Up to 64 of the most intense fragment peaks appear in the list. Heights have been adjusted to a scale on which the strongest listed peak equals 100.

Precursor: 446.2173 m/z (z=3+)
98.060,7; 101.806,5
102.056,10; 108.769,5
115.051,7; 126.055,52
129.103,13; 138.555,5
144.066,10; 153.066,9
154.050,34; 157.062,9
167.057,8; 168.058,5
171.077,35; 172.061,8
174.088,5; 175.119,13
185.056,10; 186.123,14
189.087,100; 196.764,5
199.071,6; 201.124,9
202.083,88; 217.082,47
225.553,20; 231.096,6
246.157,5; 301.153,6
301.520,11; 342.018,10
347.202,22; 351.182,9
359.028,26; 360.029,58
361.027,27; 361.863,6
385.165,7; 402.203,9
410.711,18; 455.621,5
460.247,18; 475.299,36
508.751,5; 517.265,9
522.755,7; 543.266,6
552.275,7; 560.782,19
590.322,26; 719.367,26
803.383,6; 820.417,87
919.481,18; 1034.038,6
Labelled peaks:
189.09  a2
202.08  int SN
820.42  y7
217.08  b2
475.30  y4
590.32  y5
719.37  y6
347.20  y3
560.78  y10(2+)
410.71  y7(2+)
919.48  y8
460.25  y8(2+)
175.12  y1
102.06  imm(E)
402.20  y7-NH3(2+)
351.18  y6-H2O(2+)
517.27  y9(2+)
201.12  int VT
552.28  y10-NH3(2+)
803.38  y7-NH3
199.07  b2-H2O
231.10  int TE
301.15  int SNV
246.16  y2
174.09  int SN-CO
508.75  y9-NH3(2+)
Best candidate: SESNVTEDKTAR
How sure: very strong, 99%
Formula: C52H89N17O24; Theoretical neutral mass: 1335.6266 Da; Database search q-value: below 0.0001

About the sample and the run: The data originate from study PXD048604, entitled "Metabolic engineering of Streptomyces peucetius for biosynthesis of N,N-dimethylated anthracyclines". Organism(s): Streptomyces peucetius subsp. caesius. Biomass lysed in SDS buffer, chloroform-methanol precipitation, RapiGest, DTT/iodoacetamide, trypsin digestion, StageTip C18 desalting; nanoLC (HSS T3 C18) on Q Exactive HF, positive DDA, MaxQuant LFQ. Digestion protease: trypsin. Run on Q Exactive HF, fragmented with HCD.